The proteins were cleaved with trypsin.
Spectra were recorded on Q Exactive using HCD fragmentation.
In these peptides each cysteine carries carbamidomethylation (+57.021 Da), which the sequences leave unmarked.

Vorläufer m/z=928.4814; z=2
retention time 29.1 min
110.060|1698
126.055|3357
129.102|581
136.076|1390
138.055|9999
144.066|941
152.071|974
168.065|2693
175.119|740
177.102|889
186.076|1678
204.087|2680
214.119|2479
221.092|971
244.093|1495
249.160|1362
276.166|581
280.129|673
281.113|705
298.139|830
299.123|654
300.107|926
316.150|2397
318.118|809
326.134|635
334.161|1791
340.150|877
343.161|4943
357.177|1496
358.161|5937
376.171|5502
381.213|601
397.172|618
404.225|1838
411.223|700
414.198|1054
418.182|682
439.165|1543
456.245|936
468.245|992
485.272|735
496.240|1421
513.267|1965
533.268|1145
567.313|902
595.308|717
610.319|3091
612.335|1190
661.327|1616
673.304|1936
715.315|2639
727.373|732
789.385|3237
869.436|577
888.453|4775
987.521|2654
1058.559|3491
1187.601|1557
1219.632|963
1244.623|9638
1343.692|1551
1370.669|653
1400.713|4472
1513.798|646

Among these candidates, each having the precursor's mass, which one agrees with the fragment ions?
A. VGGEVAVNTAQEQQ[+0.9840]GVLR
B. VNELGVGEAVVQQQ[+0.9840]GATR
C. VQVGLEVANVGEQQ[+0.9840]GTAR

(B)

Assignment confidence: probable, 95%
Assigned peaks: 175.119 (y1); 276.166 (y2); 404.225 (y4); 533.268 (y5); 661.327 (y6); 789.385 (y7); 888.453 (y8); 987.521 (y9); 1058.559 (y10); 1187.601 (y11); 1244.623 (y12); 1343.692 (y13); 1400.713 (y14); 1513.798 (y15); 214.119 (b2); 343.161 (b3); 456.245 (b4); 513.267 (b5); 612.335 (b6); 869.436 (b9); 326.134 (b3-NH3); 496.240 (b5-NH3); 595.308 (b6-NH3); 485.272 (a5); 244.093 (int(NE)); 357.177 (int(NEL)); 414.198 (int(NELG))